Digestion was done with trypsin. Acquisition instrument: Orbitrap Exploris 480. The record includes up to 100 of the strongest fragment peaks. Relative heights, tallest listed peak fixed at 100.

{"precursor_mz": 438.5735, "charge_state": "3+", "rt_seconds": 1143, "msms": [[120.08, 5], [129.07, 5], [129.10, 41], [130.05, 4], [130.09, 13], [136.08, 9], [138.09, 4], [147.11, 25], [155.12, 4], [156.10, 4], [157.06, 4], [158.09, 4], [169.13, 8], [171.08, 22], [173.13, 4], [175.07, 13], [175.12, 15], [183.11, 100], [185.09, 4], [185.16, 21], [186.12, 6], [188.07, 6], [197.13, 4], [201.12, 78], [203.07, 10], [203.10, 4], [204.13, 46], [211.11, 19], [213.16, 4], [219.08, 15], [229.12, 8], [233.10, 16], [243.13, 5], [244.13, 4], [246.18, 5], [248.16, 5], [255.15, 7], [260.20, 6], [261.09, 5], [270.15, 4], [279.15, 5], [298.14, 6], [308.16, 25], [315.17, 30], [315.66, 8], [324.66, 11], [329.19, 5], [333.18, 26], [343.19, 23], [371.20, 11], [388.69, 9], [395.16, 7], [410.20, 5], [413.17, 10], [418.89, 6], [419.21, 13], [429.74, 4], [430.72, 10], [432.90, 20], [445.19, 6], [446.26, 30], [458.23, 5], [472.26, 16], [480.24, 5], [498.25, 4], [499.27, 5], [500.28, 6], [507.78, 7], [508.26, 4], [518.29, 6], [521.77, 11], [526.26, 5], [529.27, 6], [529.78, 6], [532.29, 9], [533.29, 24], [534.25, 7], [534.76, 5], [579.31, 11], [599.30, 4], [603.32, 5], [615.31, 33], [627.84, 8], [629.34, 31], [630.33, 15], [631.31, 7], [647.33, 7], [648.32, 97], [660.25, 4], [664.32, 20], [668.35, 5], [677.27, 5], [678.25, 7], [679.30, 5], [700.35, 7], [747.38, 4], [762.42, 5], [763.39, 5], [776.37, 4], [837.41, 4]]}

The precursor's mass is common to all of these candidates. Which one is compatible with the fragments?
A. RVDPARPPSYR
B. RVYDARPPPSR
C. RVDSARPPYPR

The answer is RVDSARPPYPR, option C. Matched b and y ions: 6 for A, 4 for B and 11 for C.

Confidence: firm
Fragment assignments:
b2-NH3^2	120.08
Y immonium	136.08
y1-NH3	158.09
y1	175.12
y2-NH3	255.15
b6^2	343.19
b3	371.20
parent-NH3^3	432.90
b4	458.23
y8^2	472.26
b9^2	521.77
b5	529.27
y9^2	529.78
y4	532.29
y10^2	579.31
y5	629.34
b6-NH3	668.35